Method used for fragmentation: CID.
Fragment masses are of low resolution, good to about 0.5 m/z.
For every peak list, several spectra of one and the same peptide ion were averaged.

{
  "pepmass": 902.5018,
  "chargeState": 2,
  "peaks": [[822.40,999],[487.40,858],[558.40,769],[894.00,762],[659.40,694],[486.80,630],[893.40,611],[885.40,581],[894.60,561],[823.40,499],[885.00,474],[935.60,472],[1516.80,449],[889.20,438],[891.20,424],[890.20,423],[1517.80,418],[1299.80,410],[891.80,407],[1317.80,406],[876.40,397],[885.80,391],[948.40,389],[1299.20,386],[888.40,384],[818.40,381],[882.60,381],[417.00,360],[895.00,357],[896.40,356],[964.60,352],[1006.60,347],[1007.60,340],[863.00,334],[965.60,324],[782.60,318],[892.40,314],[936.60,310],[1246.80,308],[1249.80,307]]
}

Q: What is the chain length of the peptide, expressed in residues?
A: The peptide is 17 residues long.

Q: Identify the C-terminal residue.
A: R, that is, arginine.

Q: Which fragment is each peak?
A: 487.40 (y4+) | 558.40 (y5+) | 659.40 (y6+) | 822.40 (y7+) | 823.40 (y7+ iso1) | 893.40 (precursor-H2O++) | 935.60 (y8+) | 936.60 (y8+ iso1) | 964.60 (b10-H2O+) | 1006.60 (y9+) | 1246.80 (b12+) | 1249.80 (y12+) | 1317.80 (b13+) | 1516.80 (b15+) | 1517.80 (b15+ iso1)

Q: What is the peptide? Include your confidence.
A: QELLATAAALYTAAQLR
Confidence: almost certain

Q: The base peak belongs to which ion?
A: The signal at m/z 822.40 is annotated y7+: the last 7 residues (YTAAQLR), charge 1+.

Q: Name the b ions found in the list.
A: b12, b13 and b15.